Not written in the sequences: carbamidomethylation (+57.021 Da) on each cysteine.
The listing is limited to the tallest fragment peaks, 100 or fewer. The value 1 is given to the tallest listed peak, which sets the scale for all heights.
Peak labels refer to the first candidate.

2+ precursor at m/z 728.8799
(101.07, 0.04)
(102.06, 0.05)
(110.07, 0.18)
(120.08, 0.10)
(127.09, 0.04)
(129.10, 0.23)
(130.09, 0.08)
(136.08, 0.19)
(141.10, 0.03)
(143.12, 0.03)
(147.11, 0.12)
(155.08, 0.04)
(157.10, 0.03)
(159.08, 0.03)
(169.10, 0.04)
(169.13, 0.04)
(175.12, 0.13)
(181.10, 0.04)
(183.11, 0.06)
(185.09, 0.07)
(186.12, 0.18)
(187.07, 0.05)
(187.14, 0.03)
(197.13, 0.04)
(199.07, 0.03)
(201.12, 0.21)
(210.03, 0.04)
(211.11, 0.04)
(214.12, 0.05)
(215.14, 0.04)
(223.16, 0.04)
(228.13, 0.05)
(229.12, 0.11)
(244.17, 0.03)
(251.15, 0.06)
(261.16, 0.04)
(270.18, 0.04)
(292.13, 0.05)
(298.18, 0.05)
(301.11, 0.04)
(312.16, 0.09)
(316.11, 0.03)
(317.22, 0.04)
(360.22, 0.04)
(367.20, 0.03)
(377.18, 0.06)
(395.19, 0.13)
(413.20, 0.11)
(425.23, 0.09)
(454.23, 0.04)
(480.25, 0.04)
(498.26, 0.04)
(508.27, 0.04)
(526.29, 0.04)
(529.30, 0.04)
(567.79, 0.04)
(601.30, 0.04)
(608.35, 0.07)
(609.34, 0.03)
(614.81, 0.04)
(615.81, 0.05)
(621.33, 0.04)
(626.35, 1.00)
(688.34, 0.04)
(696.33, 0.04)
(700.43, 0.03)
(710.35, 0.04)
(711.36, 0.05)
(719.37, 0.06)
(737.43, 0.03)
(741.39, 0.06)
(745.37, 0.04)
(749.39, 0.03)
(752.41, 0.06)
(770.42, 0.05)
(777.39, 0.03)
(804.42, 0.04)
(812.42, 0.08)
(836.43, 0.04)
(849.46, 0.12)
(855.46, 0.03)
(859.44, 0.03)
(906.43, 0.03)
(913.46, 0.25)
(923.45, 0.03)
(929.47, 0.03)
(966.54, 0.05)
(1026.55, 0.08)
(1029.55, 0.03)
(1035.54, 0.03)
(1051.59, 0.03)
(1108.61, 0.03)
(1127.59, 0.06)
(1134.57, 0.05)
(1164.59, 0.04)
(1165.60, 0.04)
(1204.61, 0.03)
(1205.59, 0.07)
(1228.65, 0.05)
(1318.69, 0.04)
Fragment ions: 147.11 y1, 317.22 y3, 529.30 y5, 626.35 y6, 741.39 y7, 812.42 y8, 913.46 y9, 1026.55 y10, 1127.59 y11, 1228.65 y12, 229.12 b2, 129.10 y1-H2O, 130.09 y1-NH3, 608.35 y6-H2O, 211.11 b2-H2O, 312.16 b3-H2O, 413.20 b4-H2O, 526.29 b5-H2O, 102.06 a1, 201.12 a2, 480.25 internal PPDGI
ID: EVTTLTADPPDGIK (99%)
Elemental formula: C63H105N15O24
Theoretical neutral mass: 1455.7457 Da
Precursor mass error: -0.3 ppm
Share of listed intensity explained: 42%
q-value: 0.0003
Organism: Homo sapiens
Stretches of unproven order: E1-V2, P10-D11, G12-I13

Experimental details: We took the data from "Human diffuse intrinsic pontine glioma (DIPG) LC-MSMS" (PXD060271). The sample material stems from Homo sapiens. The digest was prepared with trypsin. Fragment spectra were generated by HCD and measured on Q Exactive HF.